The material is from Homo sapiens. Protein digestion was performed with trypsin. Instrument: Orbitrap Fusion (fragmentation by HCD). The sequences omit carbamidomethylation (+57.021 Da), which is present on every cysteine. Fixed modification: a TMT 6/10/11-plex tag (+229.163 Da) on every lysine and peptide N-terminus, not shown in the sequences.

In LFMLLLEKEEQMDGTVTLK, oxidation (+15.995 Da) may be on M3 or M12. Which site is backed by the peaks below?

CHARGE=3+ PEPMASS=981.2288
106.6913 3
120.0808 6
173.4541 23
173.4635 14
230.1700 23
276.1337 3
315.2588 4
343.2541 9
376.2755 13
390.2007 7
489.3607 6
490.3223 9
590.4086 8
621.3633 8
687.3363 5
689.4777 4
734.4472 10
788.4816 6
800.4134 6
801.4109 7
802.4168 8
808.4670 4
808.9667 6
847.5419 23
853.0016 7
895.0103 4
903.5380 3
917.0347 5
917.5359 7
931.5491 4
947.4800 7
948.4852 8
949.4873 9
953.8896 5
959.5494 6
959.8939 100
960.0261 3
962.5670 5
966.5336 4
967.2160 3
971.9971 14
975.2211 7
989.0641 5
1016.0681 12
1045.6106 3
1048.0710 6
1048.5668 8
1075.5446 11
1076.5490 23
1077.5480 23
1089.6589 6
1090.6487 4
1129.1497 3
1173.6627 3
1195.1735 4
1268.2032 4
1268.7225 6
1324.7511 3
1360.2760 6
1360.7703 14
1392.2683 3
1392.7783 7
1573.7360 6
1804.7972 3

b3 at 621.3633, b4 at 734.4472 and b10^2+ at 853.0016 will fit M12 but will not fit M3. The modification sits at M12, so the peptide is LFMLLLEKEEQM[Oxidation]DGTVTLK.

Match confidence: 0.99
Labelled peaks:
* 120.0808 = F immonium
* 230.1700 = whole tag
* 315.2588 = a1
* 343.2541 = b1
* 376.2755 = y1
* 489.3607 = y2
* 490.3223 = b2
* 590.4086 = y3
* 621.3633 = b3
* 689.4777 = y4
* 734.4472 = b4
* 788.4816 = b9^2+
* 853.0016 = b10^2+
* 917.0347 = b11^2+
* 917.5359 = b11^2+ iso1
* 959.8939 = p-CH4SO^3+
* 962.5670 = y7
* 975.2211 = p-H2O^3+
* 1045.6106 = y8-CH4SO
* 1048.0710 = b13^2+
* 1048.5668 = b13^2+ iso1
* 1089.6589 = b7
* 1173.6627 = y9-CH4SO